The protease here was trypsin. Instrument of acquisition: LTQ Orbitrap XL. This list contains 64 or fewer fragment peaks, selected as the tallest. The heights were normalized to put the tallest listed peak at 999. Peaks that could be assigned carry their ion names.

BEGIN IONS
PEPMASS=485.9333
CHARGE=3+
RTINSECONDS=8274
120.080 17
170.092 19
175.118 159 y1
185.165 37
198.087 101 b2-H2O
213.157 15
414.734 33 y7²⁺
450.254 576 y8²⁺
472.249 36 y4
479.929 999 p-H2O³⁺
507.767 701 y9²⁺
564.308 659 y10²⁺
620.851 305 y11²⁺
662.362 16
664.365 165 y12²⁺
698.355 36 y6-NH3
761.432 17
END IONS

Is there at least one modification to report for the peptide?
No.

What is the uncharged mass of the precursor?
Neutral mass: 1454.778 Da; formula: (m/z − 1.00728) × 3.

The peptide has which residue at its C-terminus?
Arginine, symbol R.

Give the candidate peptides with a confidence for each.
QSILDAISRPAER
Estimated probability: 0.99
Could also be: none in contention

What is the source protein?
Membrane-bound lytic murein transglycosylase B (mltB, Q88DM0), residues 79 to 91.

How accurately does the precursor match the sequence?
The mass error is -4.2 ppm, as the calculated m/z is 485.9353.